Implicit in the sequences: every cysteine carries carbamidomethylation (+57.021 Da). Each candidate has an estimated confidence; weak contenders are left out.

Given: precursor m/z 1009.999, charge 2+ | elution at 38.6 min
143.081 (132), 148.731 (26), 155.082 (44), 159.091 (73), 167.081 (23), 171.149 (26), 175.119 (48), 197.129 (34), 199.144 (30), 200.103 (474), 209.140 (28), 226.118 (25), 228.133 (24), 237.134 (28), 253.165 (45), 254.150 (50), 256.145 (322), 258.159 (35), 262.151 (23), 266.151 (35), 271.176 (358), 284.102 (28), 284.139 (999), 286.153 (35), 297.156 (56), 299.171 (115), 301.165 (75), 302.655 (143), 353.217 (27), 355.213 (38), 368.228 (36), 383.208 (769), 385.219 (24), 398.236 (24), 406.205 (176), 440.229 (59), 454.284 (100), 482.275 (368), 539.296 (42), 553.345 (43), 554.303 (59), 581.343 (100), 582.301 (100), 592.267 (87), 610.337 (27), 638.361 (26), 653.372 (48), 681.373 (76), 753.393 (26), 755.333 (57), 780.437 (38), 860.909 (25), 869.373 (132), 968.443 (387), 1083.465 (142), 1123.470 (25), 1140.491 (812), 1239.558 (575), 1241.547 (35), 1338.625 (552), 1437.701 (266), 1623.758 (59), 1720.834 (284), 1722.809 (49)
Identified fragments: 175.119 [y(1)] | 262.151 [y(2)] | 406.205 [y(4)] | 592.267 [y(6)] | 755.333 [y(7)] | 869.373 [y(8)] | 968.443 [y(9)] | 1083.465 [y(10)] | 1140.491 [y(11)] | 1239.558 [y(12)] | 1338.625 [y(13)] | 1437.701 [y(14)] | 1623.758 [y(15)] | 1720.834 [y(16)] | 860.909 [y(16)^2] | 143.081 [b(2)] | 200.103 [b(3)] | 299.171 [b(4)] | 582.301 [b(6)] | 681.373 [b(7)] | 780.437 [b(8)] | 1123.470 [y(11)-NH3] | 271.176 [a(4)] | 653.372 [a(7)] | 171.149 [internal VV-CO] | 197.129 [internal VP] | 199.144 [internal VV] | 228.133 [internal AGV] | 254.150 [internal GVP] | 256.145 [internal PW-CO] | 258.159 [internal WV-CO] | 284.139 [internal PW] | 286.153 [internal WV] | 383.208 [internal VPW] | 440.229 [internal GVPW] | 482.275 [internal VPWV] | 581.343 [internal PWVVV] | 638.361 [internal PWVVVG] | 159.091 [imm(W)]
Peptide call: AAGVPWVVVGDVNYGEGSSR
Confidence: near certain, 99%
Runners-up: nothing close
PTMs: none
Chemical formula: C89H135N25O29
Calculated monoisotopic mass: 2017.9858 Da
Explained intensity: 88%
Bond coverage: 16 of 19
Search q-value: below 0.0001
Order not fixed by the main ion series: G15-E16, G17-S18

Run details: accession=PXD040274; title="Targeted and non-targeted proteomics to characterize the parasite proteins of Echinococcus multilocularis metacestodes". In terms of species, the sample is from Echinococcus multilocularis. Recorded for this sample: material: metacestode vesicle tissue; method: nanoLC C18, Q Exactive, data-dependent label-free. The digestion used trypsin. Fragmented using HCD.